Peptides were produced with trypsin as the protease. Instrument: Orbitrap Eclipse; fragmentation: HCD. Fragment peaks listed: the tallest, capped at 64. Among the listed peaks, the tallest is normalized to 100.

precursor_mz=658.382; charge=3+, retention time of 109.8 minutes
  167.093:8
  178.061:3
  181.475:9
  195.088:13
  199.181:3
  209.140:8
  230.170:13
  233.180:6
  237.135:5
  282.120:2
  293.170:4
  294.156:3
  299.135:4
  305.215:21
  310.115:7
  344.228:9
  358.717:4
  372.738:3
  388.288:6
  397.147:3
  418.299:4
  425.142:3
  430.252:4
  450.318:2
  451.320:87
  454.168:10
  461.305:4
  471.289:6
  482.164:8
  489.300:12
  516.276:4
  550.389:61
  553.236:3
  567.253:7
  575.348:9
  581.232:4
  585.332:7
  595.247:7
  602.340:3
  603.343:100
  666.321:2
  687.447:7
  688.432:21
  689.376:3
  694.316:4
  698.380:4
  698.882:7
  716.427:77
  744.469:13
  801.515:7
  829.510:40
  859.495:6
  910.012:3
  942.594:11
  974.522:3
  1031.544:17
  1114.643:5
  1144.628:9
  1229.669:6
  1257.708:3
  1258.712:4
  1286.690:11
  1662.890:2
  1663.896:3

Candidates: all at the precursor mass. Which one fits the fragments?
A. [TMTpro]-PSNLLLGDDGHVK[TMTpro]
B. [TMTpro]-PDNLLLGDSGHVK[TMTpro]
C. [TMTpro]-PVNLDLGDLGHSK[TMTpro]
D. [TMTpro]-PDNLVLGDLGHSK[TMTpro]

Best fit: A
Matching b and y ions: 21 for A, 8 for B, 1 for C and 1 for D.

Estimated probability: 99%
Matched peaks:
- internal GH-CO, 167.093
- internal GH, 195.088
- internal HV-CO, 209.140
- internal HV, 237.135
- internal GHV, 294.156
- tag ion, 305.215
- internal DGH, 310.115
- y3(2+), 344.228
- y4(2+), 372.738
- internal DDGH, 425.142
- y5(2+), 430.252
- y1, 451.320
- a2, 461.305
- b2-H2O, 471.289
- b2, 489.300
- y7(2+), 516.276
- y2, 550.389
- a3, 575.348
- b3-H2O, 585.332
- b3, 603.343
- y3, 687.447
- a4, 688.432
- b4, 716.427
- y4, 744.469
- a5, 801.515
- b5, 829.510
- y5, 859.495
- b6, 942.594
- y6, 974.522
- y7, 1031.544
- b8, 1114.643
- y8, 1144.628
- b9, 1229.669
- y9, 1257.708
- y9 M+1, 1258.712
- b10, 1286.690